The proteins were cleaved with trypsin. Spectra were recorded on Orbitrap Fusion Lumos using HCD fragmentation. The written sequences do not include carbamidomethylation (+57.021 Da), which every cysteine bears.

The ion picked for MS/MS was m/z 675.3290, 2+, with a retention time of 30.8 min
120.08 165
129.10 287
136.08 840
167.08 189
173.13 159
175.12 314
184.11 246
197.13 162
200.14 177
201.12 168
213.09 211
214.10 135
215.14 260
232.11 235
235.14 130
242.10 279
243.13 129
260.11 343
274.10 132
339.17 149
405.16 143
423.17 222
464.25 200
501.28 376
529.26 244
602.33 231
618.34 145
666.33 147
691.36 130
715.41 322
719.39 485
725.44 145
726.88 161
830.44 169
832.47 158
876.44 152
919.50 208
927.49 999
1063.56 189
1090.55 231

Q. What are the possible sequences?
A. QMYPDLTPTQR
Conf.: 99%

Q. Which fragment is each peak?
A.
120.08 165 ?
129.10 287 ?
136.08 840 immonium Y
167.08 189 ?
173.13 159 ?
175.12 314 y1
184.11 246 ?
197.13 162 internal LT-18
200.14 177 ?
201.12 168 ?
213.09 211 internal PD
214.10 135 ?
215.14 260 internal LT
232.11 235 a2
235.14 130 ?
242.10 279 b2-18
243.13 129 ?
260.11 343 b2
274.10 132 ?
339.17 149 ?
405.16 143 b3-18
423.17 222 b3
464.25 200 y8^2
501.28 376 y4
529.26 244 ?
602.33 231 y5
618.34 145 ?
666.33 147 precursor-18^2
691.36 130 ?
715.41 322 y6
719.39 485 ?
725.44 145 ?
726.88 161 ?
830.44 169 y7
832.47 158 ?
876.44 152 ?
919.50 208 ?
927.49 999 y8
1063.56 189 ?
1090.55 231 y9
Likely interfering peptide: ASEGSSITACVLR, charge 2, m/z 675.84; its peaks: 618.34 (y5), 719.39 (y6), 832.47 (y7), 919.50 (y8), 1063.56 (y10)